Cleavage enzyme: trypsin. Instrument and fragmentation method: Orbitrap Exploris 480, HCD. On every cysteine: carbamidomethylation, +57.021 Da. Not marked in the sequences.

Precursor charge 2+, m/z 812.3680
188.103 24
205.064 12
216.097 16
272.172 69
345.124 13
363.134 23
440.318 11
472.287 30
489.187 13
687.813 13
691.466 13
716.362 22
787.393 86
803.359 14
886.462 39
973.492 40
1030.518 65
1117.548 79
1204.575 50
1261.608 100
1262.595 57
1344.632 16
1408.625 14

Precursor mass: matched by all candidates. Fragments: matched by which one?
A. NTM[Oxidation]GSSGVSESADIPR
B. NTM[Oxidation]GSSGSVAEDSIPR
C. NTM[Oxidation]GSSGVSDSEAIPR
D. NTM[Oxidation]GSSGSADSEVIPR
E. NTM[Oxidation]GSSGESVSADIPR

Option: B; peptide: NTM[Oxidation]GSSGSVAEDSIPR. Matched b and y ions per candidate: 10 for A, 13 for B, 10 for C, 10 for D and 9 for E.

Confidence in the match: high, 99%
Identified fragments: y13 1261.608, y7 787.393, y11 1117.548, y2 272.172, y10 1030.518, y12 1204.575, y9 973.492, y8 886.462, y4 472.287, a2 188.103, b3 363.134, y6 716.362, y14-CH4SO 1344.632, b2 216.097, y14 1408.625, p-H2O++ 803.359, b3-H2O 345.124, int(M[Oxidation]G) 205.064